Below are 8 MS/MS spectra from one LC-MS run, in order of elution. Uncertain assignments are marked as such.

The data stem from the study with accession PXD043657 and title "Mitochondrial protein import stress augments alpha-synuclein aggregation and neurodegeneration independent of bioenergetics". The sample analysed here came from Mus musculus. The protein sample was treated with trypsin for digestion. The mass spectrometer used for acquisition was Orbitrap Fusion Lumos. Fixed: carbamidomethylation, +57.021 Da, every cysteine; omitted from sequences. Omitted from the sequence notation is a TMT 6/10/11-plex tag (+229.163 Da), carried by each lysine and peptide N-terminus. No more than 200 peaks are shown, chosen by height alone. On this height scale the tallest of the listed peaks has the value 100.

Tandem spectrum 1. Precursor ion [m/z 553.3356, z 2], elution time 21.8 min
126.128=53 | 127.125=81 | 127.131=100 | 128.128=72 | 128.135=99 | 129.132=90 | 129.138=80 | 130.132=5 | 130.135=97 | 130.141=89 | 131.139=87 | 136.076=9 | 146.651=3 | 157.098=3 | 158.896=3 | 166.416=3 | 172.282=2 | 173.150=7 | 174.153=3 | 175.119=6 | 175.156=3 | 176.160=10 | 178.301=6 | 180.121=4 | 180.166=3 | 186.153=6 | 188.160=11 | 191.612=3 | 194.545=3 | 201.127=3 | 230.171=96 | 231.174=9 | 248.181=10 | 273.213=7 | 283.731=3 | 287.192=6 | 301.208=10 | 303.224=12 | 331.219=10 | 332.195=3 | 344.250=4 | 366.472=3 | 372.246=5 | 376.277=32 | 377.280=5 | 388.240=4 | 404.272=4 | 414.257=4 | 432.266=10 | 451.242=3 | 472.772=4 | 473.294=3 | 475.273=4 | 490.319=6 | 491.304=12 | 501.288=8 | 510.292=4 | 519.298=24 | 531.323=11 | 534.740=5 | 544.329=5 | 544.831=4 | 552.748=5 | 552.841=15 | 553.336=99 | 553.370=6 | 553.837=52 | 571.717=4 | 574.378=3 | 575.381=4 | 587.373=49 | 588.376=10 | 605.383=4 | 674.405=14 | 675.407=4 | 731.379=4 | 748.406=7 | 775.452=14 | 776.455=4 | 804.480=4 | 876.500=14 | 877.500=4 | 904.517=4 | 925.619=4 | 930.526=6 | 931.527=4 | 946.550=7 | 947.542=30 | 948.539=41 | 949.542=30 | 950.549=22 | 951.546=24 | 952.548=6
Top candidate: no reliable match

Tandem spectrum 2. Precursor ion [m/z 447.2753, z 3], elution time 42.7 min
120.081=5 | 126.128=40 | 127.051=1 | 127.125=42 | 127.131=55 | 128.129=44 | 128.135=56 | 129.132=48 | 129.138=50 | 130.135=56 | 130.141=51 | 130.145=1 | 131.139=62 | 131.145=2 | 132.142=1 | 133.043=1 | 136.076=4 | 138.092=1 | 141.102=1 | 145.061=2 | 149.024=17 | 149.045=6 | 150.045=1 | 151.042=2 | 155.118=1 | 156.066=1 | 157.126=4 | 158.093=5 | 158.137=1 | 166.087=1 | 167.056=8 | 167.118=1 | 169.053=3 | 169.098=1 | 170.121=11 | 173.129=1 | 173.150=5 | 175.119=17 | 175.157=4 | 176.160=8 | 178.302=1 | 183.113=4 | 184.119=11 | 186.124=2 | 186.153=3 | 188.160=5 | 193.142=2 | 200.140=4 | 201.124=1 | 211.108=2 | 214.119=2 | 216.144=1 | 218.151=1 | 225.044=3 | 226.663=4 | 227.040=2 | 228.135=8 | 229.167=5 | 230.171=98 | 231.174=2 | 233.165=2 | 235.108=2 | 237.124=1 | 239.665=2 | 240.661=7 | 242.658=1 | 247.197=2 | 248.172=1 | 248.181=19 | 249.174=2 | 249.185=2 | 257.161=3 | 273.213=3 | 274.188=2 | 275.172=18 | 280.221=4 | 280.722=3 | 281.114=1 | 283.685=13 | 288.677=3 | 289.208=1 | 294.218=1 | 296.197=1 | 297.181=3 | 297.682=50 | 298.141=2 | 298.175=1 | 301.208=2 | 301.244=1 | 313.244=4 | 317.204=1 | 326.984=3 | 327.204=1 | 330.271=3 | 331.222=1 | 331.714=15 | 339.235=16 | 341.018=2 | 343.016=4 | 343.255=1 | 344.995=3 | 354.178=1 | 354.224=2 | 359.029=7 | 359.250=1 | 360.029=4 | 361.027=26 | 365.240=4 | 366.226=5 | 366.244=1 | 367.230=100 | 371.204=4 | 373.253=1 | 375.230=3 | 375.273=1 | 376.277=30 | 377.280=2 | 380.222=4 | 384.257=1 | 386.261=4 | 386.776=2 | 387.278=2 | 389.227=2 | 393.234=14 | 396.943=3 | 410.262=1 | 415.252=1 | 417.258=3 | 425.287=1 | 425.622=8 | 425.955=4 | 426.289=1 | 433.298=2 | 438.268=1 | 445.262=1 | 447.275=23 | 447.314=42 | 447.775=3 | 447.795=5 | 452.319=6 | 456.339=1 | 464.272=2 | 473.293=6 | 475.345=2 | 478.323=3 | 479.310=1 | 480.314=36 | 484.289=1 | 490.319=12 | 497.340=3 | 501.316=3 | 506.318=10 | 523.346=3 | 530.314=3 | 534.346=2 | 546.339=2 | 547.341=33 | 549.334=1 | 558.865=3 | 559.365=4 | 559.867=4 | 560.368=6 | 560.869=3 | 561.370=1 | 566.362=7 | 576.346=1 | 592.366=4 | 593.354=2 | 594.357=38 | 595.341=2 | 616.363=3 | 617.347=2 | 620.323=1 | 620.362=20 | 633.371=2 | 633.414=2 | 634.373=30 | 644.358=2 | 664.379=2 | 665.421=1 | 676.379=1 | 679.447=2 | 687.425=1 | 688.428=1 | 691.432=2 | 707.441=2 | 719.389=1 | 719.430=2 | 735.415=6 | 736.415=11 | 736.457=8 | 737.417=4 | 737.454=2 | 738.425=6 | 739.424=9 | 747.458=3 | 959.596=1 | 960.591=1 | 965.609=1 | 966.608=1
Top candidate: no confident match
Part of the spectrum fits: HLNLSGNK (3+), giving y1 376.28, b2 480.31, y2 490.32, y3 547.34, b3 594.36, y4 634.37, b4 707.44, y5 747.46

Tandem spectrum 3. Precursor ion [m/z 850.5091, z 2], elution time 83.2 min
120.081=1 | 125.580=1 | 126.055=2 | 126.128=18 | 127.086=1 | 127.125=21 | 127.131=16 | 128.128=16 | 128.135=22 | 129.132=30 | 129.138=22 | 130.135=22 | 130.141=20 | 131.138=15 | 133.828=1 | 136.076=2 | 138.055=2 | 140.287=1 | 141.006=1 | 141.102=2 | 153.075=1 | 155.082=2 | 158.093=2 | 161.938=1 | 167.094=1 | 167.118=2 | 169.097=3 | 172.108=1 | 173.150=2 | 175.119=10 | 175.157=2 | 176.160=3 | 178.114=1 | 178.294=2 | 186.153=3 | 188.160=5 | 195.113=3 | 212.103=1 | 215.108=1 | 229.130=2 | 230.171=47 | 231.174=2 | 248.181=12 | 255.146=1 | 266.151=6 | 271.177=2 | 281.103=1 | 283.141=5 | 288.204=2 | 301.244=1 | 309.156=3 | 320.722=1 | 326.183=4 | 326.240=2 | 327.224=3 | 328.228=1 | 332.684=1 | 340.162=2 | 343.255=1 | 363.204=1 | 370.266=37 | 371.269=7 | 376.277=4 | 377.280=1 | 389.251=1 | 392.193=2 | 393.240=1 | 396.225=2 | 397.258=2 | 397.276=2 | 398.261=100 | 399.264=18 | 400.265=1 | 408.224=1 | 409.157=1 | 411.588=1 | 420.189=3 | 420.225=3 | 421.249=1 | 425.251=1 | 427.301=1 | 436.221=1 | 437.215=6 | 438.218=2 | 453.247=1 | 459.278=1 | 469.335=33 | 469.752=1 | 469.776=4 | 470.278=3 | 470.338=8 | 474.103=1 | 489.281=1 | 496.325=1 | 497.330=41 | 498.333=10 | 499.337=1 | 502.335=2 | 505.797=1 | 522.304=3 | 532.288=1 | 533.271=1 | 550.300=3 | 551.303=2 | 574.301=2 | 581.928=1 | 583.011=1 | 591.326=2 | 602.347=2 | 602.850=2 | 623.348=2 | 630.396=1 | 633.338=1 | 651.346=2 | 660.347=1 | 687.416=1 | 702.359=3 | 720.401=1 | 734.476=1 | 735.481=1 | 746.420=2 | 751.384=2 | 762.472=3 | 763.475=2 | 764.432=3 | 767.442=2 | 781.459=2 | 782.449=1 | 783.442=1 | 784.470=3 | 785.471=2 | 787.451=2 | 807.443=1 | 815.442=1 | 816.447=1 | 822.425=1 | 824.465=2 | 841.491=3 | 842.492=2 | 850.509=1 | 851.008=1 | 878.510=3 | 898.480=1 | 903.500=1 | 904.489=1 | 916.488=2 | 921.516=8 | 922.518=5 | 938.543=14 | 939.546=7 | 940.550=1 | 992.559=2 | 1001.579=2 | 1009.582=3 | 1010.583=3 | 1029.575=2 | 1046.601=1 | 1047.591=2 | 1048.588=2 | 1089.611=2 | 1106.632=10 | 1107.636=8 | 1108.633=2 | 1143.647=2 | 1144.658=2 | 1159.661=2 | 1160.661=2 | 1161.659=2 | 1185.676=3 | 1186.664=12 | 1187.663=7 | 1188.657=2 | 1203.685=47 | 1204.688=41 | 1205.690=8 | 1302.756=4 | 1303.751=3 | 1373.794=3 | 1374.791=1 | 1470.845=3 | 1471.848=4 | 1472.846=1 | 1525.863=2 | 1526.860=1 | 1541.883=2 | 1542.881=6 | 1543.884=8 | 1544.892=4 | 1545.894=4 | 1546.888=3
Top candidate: no confident match

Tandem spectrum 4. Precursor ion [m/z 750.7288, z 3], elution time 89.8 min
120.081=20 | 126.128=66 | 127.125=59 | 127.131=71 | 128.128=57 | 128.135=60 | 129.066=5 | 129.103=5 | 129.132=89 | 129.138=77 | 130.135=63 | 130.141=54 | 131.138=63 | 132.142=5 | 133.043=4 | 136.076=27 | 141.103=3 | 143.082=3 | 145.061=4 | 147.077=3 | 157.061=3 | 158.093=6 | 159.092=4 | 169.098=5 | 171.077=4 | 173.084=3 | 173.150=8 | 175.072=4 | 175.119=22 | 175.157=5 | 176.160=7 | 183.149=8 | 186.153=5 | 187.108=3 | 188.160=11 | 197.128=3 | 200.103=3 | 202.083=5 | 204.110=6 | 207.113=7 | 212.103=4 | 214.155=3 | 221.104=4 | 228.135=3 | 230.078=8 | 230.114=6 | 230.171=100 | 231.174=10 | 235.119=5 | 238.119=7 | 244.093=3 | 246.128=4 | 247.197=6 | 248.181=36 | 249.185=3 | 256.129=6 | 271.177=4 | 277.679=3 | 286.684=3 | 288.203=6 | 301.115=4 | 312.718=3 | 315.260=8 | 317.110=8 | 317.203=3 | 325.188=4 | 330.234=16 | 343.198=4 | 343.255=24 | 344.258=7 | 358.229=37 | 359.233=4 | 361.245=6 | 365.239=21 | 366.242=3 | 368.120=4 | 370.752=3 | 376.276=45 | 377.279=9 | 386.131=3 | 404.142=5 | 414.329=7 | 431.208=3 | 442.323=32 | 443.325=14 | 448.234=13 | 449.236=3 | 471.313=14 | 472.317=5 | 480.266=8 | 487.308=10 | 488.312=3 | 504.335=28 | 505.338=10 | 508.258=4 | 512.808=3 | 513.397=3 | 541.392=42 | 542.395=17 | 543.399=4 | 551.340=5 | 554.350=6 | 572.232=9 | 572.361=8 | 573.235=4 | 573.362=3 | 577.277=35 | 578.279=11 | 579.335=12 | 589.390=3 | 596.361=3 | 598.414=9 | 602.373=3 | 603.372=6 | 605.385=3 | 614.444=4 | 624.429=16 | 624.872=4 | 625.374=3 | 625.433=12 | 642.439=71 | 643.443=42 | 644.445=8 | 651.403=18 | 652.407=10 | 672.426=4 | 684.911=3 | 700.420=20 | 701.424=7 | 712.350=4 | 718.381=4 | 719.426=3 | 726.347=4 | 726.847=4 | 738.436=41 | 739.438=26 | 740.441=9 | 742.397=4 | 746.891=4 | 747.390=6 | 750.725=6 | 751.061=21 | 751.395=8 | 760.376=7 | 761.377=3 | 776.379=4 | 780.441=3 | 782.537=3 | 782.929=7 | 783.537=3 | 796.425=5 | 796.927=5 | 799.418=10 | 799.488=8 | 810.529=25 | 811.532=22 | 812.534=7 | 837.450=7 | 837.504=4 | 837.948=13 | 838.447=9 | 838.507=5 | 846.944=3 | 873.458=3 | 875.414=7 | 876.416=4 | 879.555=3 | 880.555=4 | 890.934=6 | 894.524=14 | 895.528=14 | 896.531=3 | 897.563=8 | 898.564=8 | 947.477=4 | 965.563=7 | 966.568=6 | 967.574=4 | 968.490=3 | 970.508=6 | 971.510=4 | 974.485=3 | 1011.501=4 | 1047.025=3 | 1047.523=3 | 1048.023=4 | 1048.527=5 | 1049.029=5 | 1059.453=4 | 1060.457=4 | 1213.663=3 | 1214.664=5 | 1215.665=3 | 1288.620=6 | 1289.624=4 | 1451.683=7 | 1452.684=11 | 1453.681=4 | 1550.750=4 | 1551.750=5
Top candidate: unidentified
Part of the spectrum fits: LVVTPASSGGDAAGVSFQK (3+), giving y1 376.28, b2 442.32, y2 504.34, b3 541.39, b4 642.44, y3 651.40, y4 738.44, b6 810.53, y5 837.50, y6 894.52, b7 897.56, y7 965.56, b11 1213.66

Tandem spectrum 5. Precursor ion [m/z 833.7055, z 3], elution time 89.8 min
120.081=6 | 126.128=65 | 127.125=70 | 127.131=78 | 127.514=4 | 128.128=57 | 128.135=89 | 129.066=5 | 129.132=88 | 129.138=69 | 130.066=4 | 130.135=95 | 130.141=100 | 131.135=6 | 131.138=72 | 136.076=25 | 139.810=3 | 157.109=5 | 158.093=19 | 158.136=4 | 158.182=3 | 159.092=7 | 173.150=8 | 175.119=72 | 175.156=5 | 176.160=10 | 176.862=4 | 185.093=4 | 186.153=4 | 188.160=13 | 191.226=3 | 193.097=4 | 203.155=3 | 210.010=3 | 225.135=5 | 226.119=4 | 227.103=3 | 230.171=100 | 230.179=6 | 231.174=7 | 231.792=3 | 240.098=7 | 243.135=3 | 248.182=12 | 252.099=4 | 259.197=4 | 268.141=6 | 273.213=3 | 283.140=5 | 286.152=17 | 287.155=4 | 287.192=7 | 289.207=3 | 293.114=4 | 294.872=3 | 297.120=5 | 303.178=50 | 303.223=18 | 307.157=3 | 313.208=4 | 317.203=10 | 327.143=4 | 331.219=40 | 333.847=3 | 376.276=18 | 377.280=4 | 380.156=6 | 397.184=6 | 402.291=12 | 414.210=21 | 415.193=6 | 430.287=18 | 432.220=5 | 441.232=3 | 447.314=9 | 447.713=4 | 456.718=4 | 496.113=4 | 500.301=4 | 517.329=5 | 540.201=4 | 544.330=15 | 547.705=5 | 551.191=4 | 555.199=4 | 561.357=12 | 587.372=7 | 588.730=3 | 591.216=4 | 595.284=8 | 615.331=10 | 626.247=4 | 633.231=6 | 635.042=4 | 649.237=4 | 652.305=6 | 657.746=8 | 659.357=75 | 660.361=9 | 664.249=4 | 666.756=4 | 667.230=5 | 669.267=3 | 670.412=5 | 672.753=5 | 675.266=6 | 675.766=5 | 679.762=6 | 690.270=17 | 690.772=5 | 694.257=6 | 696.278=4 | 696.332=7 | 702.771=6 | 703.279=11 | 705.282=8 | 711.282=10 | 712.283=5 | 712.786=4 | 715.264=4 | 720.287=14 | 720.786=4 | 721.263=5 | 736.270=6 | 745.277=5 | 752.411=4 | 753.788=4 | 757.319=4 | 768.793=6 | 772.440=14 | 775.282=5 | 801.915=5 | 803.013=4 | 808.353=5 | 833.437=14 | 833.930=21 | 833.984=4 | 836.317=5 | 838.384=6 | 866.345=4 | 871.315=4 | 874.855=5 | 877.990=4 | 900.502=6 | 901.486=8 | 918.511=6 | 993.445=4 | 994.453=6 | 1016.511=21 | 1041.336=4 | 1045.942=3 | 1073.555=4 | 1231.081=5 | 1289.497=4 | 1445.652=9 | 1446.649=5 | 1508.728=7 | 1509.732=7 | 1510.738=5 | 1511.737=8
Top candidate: unassigned

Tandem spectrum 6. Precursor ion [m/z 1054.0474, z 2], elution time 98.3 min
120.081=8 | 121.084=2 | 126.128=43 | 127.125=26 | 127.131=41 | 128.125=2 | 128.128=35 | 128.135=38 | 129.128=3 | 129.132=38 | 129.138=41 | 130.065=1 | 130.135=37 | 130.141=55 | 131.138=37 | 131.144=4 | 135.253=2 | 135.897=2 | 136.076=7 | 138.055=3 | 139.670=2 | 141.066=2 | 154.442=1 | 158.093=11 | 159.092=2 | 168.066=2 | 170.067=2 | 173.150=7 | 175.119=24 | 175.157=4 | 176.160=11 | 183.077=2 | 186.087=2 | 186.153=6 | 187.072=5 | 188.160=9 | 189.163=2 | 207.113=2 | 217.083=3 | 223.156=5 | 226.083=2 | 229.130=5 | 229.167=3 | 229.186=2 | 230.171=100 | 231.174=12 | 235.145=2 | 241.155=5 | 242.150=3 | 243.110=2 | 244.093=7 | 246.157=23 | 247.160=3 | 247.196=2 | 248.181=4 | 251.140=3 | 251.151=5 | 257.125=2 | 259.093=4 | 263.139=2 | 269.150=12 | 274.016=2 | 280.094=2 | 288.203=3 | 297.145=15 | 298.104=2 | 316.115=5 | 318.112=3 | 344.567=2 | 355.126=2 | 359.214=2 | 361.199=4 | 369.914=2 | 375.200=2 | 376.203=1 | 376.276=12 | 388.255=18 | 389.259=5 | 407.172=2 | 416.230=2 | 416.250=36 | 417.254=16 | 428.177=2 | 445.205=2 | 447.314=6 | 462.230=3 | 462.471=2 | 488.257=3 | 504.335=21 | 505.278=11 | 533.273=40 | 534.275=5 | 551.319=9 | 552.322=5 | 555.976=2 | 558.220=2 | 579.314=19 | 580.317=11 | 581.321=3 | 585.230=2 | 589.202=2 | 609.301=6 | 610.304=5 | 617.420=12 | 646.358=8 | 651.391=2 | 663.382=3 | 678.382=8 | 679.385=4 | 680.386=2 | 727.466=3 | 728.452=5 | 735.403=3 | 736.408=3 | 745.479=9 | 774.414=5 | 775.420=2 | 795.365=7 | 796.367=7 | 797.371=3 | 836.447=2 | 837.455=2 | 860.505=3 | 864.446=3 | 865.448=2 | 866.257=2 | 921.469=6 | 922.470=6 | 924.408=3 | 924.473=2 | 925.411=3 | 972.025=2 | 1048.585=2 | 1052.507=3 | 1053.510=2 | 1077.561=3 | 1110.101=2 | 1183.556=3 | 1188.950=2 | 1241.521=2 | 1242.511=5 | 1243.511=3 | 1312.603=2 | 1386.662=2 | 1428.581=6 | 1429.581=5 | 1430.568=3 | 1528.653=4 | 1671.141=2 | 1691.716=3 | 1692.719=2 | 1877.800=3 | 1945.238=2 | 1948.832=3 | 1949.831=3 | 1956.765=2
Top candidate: not identified

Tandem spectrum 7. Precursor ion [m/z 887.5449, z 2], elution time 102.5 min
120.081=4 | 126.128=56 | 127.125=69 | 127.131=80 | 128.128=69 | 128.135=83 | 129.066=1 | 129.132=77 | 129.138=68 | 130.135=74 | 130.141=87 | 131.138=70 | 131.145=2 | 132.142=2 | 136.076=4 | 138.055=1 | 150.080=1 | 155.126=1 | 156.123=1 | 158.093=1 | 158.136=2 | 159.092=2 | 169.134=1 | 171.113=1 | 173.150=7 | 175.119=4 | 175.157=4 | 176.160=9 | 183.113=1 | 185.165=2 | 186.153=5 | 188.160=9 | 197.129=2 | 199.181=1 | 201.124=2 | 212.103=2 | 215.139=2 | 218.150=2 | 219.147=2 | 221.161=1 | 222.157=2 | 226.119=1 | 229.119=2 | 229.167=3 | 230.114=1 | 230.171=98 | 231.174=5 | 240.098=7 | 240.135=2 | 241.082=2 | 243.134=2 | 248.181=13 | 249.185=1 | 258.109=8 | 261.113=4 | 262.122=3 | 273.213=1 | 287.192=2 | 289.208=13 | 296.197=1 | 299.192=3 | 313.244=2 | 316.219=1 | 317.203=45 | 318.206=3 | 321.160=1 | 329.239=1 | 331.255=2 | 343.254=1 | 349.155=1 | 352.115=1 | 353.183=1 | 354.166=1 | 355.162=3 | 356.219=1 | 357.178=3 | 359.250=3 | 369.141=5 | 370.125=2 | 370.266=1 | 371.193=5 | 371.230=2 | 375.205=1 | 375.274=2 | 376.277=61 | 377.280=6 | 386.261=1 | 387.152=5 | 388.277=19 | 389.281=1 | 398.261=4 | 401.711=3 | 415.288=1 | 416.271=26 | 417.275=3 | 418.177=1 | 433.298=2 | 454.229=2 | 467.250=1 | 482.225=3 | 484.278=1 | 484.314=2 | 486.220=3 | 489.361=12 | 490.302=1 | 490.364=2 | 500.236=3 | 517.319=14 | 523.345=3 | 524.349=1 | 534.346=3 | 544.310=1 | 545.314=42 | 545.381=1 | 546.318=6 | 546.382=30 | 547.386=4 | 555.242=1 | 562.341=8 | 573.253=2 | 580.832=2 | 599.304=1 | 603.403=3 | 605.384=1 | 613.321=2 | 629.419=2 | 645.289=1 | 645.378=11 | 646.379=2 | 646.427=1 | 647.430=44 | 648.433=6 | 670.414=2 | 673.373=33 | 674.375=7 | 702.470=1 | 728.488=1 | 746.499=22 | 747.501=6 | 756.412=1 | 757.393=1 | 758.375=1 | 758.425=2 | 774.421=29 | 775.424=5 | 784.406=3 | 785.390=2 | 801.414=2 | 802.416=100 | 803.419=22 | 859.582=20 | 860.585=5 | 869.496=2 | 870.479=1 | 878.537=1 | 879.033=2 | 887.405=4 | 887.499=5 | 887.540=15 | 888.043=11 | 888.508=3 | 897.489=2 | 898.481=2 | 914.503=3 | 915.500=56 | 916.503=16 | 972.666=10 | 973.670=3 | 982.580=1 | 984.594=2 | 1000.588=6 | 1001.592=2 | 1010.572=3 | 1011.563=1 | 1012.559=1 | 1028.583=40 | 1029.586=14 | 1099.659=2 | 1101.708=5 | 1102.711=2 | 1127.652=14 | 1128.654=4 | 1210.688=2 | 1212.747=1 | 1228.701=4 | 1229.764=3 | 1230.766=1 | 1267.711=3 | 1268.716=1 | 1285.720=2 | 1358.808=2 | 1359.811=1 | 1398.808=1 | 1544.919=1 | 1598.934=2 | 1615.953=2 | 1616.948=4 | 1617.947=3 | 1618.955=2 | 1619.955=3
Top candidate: unidentified

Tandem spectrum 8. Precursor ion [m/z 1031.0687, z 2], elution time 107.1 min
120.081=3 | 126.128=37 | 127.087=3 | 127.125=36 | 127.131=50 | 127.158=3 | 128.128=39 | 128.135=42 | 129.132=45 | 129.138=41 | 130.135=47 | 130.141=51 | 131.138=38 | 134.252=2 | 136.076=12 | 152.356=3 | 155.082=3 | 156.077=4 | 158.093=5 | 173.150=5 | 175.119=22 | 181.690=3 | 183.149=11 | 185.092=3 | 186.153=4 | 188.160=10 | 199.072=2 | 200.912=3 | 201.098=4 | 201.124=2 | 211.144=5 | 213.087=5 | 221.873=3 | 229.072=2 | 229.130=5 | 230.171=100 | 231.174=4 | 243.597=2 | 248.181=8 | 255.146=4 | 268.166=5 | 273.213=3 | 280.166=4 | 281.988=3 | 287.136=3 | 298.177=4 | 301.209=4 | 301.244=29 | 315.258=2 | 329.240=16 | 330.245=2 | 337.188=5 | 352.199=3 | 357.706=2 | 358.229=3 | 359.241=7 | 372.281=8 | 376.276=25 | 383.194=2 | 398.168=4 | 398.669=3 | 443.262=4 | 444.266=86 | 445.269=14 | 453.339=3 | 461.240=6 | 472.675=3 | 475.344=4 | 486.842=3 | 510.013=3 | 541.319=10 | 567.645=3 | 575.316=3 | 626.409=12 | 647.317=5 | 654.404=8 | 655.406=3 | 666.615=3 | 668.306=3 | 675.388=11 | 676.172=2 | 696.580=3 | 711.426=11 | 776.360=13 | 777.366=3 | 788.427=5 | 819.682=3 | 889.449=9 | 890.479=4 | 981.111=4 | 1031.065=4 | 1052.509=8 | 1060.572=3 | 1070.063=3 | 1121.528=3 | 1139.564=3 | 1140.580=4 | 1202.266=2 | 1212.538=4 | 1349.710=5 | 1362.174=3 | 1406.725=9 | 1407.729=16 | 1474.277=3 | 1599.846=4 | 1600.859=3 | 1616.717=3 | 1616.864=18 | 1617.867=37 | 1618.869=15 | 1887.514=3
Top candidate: not identified
Part of the spectrum fits: VDPIGPLSYTGGVSELAR (2+), giving y1 175.12, y3 359.24, b2 444.27, b3 541.32, y5 575.32, b4 654.40, b5 711.43, y8 788.43, y11 1139.56, y13 1349.71, y14 1406.73, y16 1616.86